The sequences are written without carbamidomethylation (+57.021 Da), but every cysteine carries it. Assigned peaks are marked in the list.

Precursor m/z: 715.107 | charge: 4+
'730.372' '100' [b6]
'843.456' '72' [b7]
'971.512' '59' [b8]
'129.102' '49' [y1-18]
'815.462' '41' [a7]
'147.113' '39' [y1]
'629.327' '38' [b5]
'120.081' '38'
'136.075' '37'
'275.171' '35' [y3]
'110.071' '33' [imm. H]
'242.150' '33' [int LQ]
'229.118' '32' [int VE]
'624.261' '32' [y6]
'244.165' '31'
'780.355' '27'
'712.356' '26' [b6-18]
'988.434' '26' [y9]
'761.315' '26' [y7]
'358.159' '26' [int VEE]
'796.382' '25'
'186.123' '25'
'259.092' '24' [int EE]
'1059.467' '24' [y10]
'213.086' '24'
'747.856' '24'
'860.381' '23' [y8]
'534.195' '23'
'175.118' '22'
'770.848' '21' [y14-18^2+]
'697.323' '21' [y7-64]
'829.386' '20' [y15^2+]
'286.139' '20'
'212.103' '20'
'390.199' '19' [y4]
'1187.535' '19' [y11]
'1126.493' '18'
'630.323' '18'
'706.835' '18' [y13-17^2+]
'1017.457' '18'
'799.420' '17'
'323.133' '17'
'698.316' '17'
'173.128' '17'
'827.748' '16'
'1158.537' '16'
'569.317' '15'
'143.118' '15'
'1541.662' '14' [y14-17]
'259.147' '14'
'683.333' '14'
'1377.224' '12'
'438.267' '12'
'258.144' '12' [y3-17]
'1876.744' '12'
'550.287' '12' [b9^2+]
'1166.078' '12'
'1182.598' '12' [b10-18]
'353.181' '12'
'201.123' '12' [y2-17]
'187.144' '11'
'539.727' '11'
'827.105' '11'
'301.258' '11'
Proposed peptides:
1) TRELETLQQTVEELQAQVHSM(ox)DGAK - near certain, 99%
PTMs: oxidation on M21 | Elemental formula: C118H197N35O45S | Theoretical neutral mass: 2856.3924 Da | Matched intensity: 59% | From protein: GRIP1-associated protein 1 (GRIPAP1, Q4V328) | Protein positions: 498-522 | Taxon: Homo sapiens | Order not fixed by the main ion series: T1-E5, V11-L14, S20-M21, G23-A24

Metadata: Taxon: Homo sapiens. Digest: trypsin. MS2 fragmentation method: HCD.